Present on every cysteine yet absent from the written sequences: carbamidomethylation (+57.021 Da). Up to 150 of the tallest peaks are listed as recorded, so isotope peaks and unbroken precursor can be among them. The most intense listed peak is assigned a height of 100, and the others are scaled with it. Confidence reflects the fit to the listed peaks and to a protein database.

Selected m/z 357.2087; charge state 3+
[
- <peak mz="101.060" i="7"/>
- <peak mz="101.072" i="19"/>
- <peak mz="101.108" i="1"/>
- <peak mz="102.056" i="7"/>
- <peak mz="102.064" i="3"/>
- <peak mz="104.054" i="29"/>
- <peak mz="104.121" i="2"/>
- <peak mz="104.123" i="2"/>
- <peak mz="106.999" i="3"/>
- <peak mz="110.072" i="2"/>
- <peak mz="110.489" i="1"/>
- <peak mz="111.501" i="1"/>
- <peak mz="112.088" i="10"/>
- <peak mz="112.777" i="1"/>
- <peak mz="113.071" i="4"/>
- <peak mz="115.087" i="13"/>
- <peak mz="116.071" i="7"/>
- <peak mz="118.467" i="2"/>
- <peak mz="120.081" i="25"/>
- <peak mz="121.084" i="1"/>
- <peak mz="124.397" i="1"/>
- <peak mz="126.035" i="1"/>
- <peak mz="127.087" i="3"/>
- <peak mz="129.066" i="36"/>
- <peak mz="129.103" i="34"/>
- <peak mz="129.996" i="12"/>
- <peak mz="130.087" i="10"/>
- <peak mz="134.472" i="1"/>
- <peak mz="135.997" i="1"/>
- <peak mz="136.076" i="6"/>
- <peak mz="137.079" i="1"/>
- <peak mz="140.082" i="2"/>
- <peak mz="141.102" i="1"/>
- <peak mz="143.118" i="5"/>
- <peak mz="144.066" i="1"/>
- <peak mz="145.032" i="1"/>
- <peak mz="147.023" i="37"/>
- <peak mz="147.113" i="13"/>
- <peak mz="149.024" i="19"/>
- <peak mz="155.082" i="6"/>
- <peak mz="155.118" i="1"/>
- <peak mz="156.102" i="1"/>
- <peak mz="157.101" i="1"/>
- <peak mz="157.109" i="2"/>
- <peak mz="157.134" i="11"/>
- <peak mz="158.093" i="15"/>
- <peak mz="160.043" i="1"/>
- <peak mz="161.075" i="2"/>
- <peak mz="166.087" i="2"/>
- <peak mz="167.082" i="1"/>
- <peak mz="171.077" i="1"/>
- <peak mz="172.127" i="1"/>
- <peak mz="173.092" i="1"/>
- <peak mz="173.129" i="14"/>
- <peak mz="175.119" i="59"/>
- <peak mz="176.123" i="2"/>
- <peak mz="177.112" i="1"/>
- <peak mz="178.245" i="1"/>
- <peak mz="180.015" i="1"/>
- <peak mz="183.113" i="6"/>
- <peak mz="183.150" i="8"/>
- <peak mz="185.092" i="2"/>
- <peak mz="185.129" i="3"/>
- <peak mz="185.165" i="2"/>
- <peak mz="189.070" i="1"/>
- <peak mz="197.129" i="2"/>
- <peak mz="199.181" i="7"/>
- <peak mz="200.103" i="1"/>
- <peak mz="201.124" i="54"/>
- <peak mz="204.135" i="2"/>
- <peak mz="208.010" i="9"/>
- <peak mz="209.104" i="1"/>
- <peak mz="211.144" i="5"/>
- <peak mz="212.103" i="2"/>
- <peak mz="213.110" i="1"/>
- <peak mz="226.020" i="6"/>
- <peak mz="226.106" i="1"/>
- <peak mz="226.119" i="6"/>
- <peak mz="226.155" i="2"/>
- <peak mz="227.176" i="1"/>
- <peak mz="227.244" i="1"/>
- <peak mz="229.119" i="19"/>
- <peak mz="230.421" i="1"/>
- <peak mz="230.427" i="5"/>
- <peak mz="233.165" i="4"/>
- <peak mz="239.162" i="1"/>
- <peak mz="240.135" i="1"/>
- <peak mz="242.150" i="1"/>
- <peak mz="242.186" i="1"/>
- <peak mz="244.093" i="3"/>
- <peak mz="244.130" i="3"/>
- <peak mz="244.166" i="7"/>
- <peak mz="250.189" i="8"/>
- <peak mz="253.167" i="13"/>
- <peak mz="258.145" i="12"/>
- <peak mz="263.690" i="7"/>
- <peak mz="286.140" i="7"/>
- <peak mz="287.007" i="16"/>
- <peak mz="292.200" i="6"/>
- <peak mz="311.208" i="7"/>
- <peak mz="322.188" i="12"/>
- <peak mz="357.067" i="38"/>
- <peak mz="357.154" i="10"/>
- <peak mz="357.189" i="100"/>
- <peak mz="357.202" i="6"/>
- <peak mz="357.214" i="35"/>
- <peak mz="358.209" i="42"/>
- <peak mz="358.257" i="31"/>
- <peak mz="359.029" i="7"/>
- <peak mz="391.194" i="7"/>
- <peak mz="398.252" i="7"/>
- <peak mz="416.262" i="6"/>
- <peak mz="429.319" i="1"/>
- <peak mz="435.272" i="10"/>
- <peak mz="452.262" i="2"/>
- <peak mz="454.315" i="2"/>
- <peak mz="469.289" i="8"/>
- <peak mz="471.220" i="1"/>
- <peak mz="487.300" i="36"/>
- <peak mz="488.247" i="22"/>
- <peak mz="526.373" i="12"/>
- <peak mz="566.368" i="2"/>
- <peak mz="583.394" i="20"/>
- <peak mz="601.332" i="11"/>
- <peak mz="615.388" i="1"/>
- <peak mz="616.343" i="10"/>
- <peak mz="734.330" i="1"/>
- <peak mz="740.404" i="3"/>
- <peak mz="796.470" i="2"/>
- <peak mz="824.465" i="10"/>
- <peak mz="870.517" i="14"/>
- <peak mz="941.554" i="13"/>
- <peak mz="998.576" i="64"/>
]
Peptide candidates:
1) AGALRLPSER (confidence 99%)
Formula: C45H80N16O14 | Theoretical neutral mass: 1068.6040 Da | Backbone bonds with an ion: 7 of 9 | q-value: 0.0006 | Source protein: Peripherin (Prph, P15331) | Taxon: Mus musculus | Precursor neutral mass: 1068.604 Da
What each peak is: 175.119 y1, 391.194 y3, 488.247 y4, 601.332 y5, 870.517 y7, 941.554 y8, 998.576 y9, 129.066 b2, 200.103 b3, 469.289 b5, 157.109 y1-H2O, 158.093 y1-NH3, 471.220 y4-NH3, 740.404 y6-NH3, 452.262 b5-NH3, 101.072 a2, 242.150 int. GAL, 398.252 int. GALR, 454.315 int. ALRL, 102.056 E immonium, 112.088 R-NH3 immonium, 176.123 y1 13C

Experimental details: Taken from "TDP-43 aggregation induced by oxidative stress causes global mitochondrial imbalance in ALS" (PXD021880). Source species: Mus musculus. The sample was digested using trypsin. The instrument used was Q Exactive HF. Multiply charged fragments may be listed at their singly charged m/z, since the data were charge-deconvoluted.